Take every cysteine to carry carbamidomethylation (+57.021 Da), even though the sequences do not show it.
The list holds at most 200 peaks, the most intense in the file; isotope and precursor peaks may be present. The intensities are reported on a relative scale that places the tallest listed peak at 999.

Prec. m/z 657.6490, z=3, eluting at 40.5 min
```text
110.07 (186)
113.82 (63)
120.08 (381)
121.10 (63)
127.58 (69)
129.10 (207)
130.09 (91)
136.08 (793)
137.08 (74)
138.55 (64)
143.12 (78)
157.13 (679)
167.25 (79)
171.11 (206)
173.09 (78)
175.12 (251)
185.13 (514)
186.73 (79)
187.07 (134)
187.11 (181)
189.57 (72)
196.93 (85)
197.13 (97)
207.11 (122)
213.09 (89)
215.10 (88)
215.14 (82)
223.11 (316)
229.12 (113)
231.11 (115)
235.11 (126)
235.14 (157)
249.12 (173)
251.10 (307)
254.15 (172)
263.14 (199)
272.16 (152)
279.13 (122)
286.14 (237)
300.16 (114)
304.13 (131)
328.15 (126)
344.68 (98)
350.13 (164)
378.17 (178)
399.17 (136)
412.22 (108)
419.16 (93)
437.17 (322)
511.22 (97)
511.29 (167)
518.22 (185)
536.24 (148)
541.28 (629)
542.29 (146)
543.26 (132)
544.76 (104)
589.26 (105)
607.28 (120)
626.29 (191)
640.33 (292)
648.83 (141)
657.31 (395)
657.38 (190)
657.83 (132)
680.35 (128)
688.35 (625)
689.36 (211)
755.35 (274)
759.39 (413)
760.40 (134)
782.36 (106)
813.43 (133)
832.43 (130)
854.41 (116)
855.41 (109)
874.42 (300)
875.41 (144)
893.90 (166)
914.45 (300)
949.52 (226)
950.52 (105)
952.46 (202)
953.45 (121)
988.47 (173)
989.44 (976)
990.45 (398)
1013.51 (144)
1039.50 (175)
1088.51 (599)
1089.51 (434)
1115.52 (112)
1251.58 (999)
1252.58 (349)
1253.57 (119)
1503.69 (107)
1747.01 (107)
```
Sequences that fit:
1) LASYADVYVN(+0.98)DAFGTAHR	98%
Chemical formula: C88H127N23O29
Precursor error: +4.1 ppm
Share of listed intensity explained: 62%
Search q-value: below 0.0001
Precursor neutral mass: 1969.925 Da
Order not fixed by the main ion series: L1-A2, Y4-V7, G14-H17
Peak annotations:
m/z 1251.58: y11
m/z 989.44: y9
m/z 136.08: imm Y
m/z 157.13: a2
m/z 541.28: y5
m/z 688.35: y6
m/z 1088.51: y10
m/z 185.13: b2
m/z 1089.51: y10 iso1
m/z 759.39: y7
m/z 990.45: y9 iso1
m/z 120.08: imm F
m/z 1252.58: y11 iso1
m/z 437.17: internal SYAD
m/z 223.11: internal SY-CO
m/z 251.10: internal SY
m/z 874.42: y8
m/z 175.12: y1
m/z 286.14: internal ADV
m/z 689.36: y6 iso1
m/z 263.14: internal VY
m/z 626.29: y11 2+
m/z 110.07: imm H
m/z 187.11: internal DV-CO
m/z 378.17: internal DVY
m/z 254.15: b3-H2O
m/z 893.90: y16 2+
m/z 350.13: internal YAD
m/z 235.14: internal VY-CO
m/z 272.16: b3
m/z 542.29: y5 iso1
m/z 760.40: y7 iso1
m/z 187.07: internal AD
m/z 235.11: internal YA
m/z 207.11: internal YA-CO
m/z 1253.57: y11 iso2
m/z 544.76: y10 2+
m/z 344.68: y6 2+
m/z 215.10: internal DV
m/z 173.09: internal TA
m/z 137.08: imm Y iso1

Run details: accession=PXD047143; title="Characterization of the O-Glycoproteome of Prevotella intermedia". The sample comes from Prevotella intermedia ATCC 25611 = DSM 20706. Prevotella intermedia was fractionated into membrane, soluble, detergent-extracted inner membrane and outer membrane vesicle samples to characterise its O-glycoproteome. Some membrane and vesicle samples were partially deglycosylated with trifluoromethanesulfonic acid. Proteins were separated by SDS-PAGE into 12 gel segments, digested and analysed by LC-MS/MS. Sample conditions: strain: ATCC 25611. The proteins had been digested by trypsin. The mass spectrometer was Orbitrap Fusion Lumos.